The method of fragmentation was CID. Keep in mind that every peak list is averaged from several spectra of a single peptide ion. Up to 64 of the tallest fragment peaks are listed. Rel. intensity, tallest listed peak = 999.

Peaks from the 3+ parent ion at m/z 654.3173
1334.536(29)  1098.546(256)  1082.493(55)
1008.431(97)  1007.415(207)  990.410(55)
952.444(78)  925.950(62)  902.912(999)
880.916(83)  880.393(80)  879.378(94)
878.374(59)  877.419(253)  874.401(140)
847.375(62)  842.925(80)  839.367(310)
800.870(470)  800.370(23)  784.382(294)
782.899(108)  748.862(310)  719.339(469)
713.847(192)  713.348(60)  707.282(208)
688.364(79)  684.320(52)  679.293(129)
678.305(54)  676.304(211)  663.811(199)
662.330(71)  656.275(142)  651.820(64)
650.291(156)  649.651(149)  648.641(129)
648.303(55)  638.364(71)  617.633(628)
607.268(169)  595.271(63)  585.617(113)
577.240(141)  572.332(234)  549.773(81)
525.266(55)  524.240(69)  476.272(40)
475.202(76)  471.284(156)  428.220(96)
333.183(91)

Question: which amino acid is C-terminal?
Lysine (K)

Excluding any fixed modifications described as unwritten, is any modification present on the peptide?
Modifications to report: none.

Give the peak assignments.
471.284 [y5] | 524.240 [b5] | 549.773 [y11 2+] | 572.332 [y6] | 595.271 [b6] | 648.303 [prec-H2O 3+] | 719.339 [y14 2+] | 800.870 [y15 2+] | 874.401 [y16 2+] | 902.912 [y17 2+] | 952.444 [y18 2+] | 1098.546 [y11]

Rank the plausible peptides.
GVGFYAMHPGWADTPGVAK - 99%

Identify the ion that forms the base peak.
At m/z 902.912 the ion is y17 2+, which denotes the last 17 residues (GFYAMHPGWADTPGVAK), charge 2+.

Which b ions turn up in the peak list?
b5 and b6.